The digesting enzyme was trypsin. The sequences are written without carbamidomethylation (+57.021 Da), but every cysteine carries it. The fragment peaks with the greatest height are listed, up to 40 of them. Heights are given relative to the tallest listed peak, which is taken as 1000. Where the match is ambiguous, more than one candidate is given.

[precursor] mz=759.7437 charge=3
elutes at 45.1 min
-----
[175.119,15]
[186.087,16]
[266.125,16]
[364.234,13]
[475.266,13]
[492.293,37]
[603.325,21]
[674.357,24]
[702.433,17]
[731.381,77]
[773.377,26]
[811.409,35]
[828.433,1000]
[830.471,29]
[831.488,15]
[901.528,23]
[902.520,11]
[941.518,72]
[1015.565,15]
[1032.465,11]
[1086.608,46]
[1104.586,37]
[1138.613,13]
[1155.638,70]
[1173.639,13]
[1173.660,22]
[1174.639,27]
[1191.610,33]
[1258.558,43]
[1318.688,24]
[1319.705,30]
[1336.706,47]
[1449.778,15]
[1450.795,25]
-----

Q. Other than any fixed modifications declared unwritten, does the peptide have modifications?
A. None.

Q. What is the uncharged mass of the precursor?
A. 2276.209 Da [(m/z − 1.00728) × 3].

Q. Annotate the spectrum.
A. {"y1": 175.119, "int AN": 186.087, "int HQ": 266.125, "b3": 364.234, "y4": 475.266, "b4": 492.293, "y5": 603.325, "y6": 674.357, "b6": 702.433, "y7": 731.381, "y8-NH3": 811.409, "y8": 828.433, "b8": 901.528, "y9": 941.518, "b9": 1015.565, "b10": 1086.608, "y10": 1104.586, "b11-H2O": 1155.638, "b11": 1173.639, "y11": 1191.610, "b12-H2O": 1318.688, "b12": 1336.706, "b13": 1449.778}

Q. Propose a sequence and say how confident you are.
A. ILHQPLQANASYIPGAQNSVR (0.99)